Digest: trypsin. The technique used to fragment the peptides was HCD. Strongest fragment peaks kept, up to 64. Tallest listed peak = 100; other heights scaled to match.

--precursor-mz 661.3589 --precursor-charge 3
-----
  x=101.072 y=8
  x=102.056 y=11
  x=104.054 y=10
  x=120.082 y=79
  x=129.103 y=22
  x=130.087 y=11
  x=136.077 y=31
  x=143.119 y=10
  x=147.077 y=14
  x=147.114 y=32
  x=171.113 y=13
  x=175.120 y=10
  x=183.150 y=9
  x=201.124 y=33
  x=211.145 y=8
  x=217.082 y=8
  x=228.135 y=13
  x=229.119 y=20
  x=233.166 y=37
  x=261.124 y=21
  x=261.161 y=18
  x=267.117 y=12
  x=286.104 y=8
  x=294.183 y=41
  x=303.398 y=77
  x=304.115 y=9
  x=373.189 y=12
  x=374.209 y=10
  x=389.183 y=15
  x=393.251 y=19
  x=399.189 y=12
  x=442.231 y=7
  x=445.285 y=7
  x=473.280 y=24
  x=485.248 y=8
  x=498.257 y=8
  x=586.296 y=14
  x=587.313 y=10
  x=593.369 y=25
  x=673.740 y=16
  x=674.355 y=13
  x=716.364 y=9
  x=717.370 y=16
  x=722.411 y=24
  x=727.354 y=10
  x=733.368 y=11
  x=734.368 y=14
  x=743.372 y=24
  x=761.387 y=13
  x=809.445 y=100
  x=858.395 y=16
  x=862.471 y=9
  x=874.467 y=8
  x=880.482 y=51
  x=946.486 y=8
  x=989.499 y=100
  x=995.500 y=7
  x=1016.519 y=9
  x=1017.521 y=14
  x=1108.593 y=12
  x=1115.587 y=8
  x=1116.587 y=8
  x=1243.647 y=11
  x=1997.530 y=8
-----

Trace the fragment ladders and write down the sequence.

The precursor m/z of 661.3589 at charge 3+ translates to a neutral mass of 1981.055 Da.

We read the y series from the C-terminus, starting from water plus a proton (19.018):
y1 147.114: +128.096 = K
y2 294.183: +147.069 = F
y3 393.251: +99.068 = V
y5 593.369: +200.118 = a gap that may be L/I + S, or T + V (this step gives no order)
y6 722.411: +129.042 = E
y7 809.445: +87.034 = S
y8 880.482: +71.037 = A
y10 1108.593: +228.111 = a gap that may be D + L/I, or E + V, or M + P (this step gives no order)
Between the last y ion and the whole peptide (MH+): 873.47 = a stretch that the mass alone does not identify

b ladder (N-terminus first), start = proton (1.007):
b2 261.124: +260.117 = a gap that may be L/I + M(+15.99), or P + Y (this step gives no order)
b3 374.209: +113.085 = L/I
b4 473.280: +99.071 = V
b6 674.355: +201.075 = a gap that may be N + S (this step gives no order)
b7 761.387: +87.032 = S
b8 874.467: +113.080 = L/I
b9 989.499: +115.032 = D

From b 989.499, y 880.482 and the neutral mass: 113.09 = L/I

Together the steps give <gap 260.117>LV<gap 201.075>SLDLASE<gap 200.118>VFK, with each open stretch written as its mass. Each L may be isoleucine.

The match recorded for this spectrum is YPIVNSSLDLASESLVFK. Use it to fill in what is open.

260.117 Da is YP, whose residues add up to 260.116.
201.075 Da is NS, whose residues add up to 201.075.
200.118 Da is SL, whose residues add up to 200.116.
The peptide's calculated mass is 1981.041 Da.

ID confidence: 98%
Explained peaks:
147.11 → y1
294.18 → y2
393.25 → y3
593.37 → y5
722.41 → y6
809.45 → y7
880.48 → y8
1108.59 → y10
261.12 → b2
374.21 → b3
473.28 → b4
674.36 → b6
761.39 → b7
874.47 → b8
989.50 → b9
129.10 → y1-H2O
130.09 → y1-NH3
862.47 → y8-H2O
743.37 → b7-H2O
445.29 → a4
183.15 → PI-CO internal
201.12 → SL internal
211.15 → PI internal
217.08 → SE internal
229.12 → LD internal
286.10 → SES-H2O internal
304.12 → SES internal
102.06 → imm E
120.08 → imm F
136.08 → imm Y